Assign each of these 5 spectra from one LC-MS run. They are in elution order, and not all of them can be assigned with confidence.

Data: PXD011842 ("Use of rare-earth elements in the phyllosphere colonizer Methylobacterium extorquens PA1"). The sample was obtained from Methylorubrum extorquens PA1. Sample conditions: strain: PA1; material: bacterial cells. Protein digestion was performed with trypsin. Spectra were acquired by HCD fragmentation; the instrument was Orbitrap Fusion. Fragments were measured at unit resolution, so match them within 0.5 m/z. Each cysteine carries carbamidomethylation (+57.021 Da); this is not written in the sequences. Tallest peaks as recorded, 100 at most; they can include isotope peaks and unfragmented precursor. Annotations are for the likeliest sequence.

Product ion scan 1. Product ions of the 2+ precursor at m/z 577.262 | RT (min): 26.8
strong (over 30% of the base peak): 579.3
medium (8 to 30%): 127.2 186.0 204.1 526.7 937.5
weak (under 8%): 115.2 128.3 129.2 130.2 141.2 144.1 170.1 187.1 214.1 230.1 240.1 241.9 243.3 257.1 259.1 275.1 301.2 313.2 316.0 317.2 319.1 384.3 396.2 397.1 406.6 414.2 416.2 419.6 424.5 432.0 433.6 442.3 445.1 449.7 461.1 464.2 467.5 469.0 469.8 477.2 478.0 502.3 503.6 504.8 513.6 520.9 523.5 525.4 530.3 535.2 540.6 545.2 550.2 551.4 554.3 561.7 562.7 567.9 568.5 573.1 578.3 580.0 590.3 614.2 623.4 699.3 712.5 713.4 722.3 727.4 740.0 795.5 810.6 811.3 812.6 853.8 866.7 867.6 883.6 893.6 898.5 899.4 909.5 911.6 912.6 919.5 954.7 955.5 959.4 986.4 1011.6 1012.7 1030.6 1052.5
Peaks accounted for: none
Rank 1: no peptide assigned

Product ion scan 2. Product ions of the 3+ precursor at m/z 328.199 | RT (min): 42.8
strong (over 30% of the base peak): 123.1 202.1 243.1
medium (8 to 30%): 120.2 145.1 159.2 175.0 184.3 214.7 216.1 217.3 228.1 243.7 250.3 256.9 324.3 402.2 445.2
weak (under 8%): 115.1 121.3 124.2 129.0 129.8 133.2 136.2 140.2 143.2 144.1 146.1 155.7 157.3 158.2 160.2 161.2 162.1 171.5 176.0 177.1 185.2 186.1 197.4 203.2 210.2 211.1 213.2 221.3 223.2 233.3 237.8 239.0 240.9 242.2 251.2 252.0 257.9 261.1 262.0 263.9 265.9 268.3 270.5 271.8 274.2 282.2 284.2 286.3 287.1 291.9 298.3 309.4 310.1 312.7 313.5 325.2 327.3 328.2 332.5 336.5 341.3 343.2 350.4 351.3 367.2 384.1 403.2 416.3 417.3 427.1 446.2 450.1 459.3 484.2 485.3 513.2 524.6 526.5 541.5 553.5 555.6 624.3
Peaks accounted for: none
Rank 1: no peptide assigned

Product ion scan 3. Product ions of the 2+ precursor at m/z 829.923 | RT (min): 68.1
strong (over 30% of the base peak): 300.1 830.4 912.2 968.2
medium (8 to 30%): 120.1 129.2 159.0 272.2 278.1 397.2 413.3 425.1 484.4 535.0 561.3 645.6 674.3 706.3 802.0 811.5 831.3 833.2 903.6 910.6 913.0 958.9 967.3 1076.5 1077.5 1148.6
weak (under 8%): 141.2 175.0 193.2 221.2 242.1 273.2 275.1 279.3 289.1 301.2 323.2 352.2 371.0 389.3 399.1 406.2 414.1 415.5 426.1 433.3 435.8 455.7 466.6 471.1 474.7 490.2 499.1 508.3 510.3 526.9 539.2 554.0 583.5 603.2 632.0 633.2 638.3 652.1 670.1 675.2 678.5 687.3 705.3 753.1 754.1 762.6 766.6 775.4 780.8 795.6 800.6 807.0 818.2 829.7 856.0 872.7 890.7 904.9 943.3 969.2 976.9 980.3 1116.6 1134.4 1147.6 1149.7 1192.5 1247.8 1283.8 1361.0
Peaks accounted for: 159.0 is W immonium | 272.2 is a2 | 275.1 is y3 | 300.1 is b2 | 413.3 is b3 | 414.1 is b3 isotope | 484.4 is a4 | 583.5 is b5 | 775.4 is y8 | 1076.5 is y11 | 1077.5 is y11 isotope | 1147.6 is y12
Rank 1: IWLVAGEDSGDQLGAK
Confidence in the match: 0.90
Other possibilities: none close
Intensity explained: 16%; Protein's organism: Methylorubrum extorquens; Order not fixed by the main ion series: I1-W2, G6-D8, S9-L13, G14-K16

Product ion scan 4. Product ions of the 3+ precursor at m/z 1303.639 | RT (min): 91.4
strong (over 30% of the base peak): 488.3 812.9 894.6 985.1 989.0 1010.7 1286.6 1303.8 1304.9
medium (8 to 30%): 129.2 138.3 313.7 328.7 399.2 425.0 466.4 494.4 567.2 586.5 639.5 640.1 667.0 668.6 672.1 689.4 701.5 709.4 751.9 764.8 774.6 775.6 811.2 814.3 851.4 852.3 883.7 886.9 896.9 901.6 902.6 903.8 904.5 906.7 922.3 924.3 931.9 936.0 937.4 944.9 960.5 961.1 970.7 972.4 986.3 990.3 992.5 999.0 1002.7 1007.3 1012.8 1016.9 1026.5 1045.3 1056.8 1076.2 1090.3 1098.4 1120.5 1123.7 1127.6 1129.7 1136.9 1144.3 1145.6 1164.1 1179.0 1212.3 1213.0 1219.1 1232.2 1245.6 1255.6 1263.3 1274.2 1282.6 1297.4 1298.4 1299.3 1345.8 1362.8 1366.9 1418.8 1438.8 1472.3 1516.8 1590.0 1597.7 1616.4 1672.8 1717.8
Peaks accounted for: none
Rank 1: no reliable match

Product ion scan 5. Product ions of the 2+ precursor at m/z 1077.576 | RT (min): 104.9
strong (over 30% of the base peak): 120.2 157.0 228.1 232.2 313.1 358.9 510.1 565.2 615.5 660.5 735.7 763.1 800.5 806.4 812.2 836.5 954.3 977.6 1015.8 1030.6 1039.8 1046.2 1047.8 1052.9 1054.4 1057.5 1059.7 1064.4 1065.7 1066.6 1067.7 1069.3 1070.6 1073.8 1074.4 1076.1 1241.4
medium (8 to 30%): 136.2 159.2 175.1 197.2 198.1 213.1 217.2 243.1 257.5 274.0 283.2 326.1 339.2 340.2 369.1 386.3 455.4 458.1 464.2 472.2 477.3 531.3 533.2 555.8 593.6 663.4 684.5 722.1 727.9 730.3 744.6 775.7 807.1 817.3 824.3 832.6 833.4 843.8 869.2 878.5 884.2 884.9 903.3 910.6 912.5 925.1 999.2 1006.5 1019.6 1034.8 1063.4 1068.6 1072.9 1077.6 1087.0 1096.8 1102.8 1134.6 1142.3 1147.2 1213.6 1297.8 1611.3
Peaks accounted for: none
Rank 1: none found